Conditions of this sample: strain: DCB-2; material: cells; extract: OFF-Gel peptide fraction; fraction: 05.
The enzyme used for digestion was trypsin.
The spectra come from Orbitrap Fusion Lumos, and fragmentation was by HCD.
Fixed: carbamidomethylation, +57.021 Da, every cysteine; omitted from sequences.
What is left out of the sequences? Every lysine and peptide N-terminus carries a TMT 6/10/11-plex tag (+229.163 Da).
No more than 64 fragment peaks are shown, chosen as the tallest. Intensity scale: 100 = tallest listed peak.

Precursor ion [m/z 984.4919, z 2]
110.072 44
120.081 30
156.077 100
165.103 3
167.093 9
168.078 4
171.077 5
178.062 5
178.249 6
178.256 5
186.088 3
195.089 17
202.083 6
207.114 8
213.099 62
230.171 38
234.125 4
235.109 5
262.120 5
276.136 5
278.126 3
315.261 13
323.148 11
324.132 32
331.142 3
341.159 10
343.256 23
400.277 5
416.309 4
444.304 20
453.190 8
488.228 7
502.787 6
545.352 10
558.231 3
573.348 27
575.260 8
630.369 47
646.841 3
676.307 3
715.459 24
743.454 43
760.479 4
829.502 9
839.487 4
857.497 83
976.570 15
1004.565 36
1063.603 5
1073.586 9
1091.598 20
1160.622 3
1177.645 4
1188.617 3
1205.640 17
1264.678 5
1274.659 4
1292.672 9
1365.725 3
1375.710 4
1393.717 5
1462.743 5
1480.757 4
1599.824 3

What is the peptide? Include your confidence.
LTEGLNFSNSTSFQGH
Conf.: 0.99

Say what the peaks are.
y1 156.077
b6 857.497
y2 213.099
b4 630.369
Imm-H 110.072
b5 743.454
intact tag 230.171
b7 1004.565
y3-NH3 324.132
Imm-F 120.081
b3 573.348
a5 715.459
b1 343.256
b8 1091.598
b2 444.304
y2-H2O 195.089
b9 1205.640
a7 976.570
a1 315.261
y3-H2O 323.148
a3 545.352
y3 341.159
b8-H2O 1073.586
b10 1292.672
a6 829.502
int(FS-CO) 207.114
y5 575.260
y4 488.228
int(SN) 202.083
b12-H2O 1462.743
int(FQ) 276.136
a8 1063.603
a10 1264.678
b11 1393.717
int(FS) 235.109
int(NF) 262.120
a9 1177.645
int(NF-CO) 234.125
b11-H2O 1375.710
b10-H2O 1274.659
b12 1480.757
a2 416.309
b6-H2O 839.487
int(QG) 186.088
y6 676.307
b9-NH3 1188.617
y5-NH3 558.231
a11 1365.725

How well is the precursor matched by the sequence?
The calculated m/z is 984.4867, so the error is +5.3 ppm.

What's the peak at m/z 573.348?
It is b3 at m/z 573.348: the first 3 residues (LTE), charge 1+.

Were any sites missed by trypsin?
No, none.